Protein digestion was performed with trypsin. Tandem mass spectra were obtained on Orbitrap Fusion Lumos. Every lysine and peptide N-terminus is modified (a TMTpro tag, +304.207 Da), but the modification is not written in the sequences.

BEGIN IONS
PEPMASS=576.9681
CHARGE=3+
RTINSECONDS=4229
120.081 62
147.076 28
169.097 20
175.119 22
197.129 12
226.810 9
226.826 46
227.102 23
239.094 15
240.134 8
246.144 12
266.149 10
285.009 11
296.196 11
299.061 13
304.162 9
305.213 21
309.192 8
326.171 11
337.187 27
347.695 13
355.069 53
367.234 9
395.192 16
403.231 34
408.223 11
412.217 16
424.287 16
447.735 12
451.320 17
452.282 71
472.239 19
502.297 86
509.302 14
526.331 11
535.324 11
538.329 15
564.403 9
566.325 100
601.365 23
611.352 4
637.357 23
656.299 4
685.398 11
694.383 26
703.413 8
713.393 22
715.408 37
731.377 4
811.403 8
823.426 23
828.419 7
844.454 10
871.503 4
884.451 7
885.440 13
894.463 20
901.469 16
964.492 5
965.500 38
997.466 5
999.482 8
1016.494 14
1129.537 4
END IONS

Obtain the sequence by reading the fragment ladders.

The precursor at m/z 576.9681 with charge 3+ has a neutral mass of 1727.882 Da.

We read the y series from the C-terminus, starting from water plus a proton (19.018):
y1 175.119: +156.101 = R
y2 304.162: +129.043 = E
y3 403.231: +99.069 = V
y4 502.297: +99.066 = V
y5 601.365: +99.068 = V
y6 715.408: +114.043 = N
y7 844.454: +129.046 = E
y8 901.469: +57.015 = G
y9 1016.494: +115.025 = a gap consistent with D
Spacing between the final y ion and MH+: 712.40 = residues left unassigned

We read the b series from the N-terminus, starting from a proton (1.007):
b1 452.282: +451.275 = F with the terminal +304.21
b2 566.325: +114.043 = N
b3 713.393: +147.068 = F
b4 828.419: +115.026 = a gap consistent with D
b5 885.440: +57.021 = G

Sequence with mass gaps: FNF(115.026 Da)GENVVVER.

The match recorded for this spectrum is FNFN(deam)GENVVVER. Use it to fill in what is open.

N(deam) weighs 115.027, for the gap of 115.026.
The whole peptide comes to 1727.880 Da, against 1727.882 measured.

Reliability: 0.99
Ion assignments: 566.325: b2; 502.297: y4; 452.282: b1; 120.081: imm F; 715.408: y6; 403.231: y3; 601.365: y5; 713.393: b3; 175.119: y1; 305.213: cleaved tag; 901.469: y8; 424.287: a1; 538.329: a2; 1016.494: y9; 885.440: b5; 685.398: a3; 844.454: y7; 304.162: y2; 884.451: y8-NH3; 828.419: b4; 997.466: b6-NH3